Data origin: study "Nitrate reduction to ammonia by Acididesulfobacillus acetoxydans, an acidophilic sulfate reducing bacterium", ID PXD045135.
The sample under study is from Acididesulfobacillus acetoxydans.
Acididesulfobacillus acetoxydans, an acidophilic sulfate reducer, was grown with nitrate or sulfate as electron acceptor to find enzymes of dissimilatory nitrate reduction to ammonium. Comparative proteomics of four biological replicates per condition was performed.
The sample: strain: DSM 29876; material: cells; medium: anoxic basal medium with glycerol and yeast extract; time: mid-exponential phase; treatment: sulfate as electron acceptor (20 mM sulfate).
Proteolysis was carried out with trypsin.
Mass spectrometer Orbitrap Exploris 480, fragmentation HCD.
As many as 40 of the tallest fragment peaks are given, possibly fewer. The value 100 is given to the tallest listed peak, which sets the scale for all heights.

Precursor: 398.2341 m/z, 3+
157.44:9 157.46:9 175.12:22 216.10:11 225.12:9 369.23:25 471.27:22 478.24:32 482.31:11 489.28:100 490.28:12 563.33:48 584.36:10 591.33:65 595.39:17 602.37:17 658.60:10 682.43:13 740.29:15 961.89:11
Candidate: SRFSILGSAVR
Confidence: 90%
Modified residues: none
Mass error: +6.8 ppm
Intensity explained: 68%
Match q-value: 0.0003
Taxon: Acididesulfobacillus acetoxydans
Precursor neutral mass: 1191.680 Da
Marked peaks:
| m/z | ion |
|---|---|
| 175.12 | y1 |
| 216.10 | internal GSA |
| 471.27 | y5-H2O |
| 478.24 | b4 |
| 489.28 | y5 |
| 563.33 | a5 |
| 591.33 | b5 |
| 602.37 | y6 |